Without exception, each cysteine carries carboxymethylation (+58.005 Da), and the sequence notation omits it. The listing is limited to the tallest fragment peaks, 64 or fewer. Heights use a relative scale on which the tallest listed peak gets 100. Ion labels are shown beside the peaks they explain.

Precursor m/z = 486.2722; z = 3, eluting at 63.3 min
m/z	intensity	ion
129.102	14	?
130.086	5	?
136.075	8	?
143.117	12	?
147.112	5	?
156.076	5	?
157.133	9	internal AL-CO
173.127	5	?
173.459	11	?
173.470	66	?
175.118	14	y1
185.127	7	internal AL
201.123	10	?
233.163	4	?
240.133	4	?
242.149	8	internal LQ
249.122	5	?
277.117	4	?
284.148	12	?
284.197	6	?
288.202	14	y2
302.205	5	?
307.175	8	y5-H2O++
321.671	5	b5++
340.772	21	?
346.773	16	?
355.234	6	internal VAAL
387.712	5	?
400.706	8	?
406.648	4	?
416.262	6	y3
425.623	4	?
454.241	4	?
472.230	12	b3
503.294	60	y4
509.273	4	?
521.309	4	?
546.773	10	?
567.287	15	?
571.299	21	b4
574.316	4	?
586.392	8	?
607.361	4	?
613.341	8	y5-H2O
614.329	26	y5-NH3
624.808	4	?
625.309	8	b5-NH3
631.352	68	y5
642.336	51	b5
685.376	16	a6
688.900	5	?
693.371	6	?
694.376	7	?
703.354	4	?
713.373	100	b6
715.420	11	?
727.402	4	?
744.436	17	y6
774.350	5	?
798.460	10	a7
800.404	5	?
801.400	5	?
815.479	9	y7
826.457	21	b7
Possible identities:
1. RWEVAALQSQLR - 99%
PTMs: none; Formula: C64H105N21O18; Share of listed intensity explained: 59%; Cleavages seen: 9 of 11; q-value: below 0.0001; Residues the ladder does not order: R1-E3

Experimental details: This sample is of Sus scrofa origin. Digestion enzyme: trypsin. The instrument in this experiment was Orbitrap Fusion.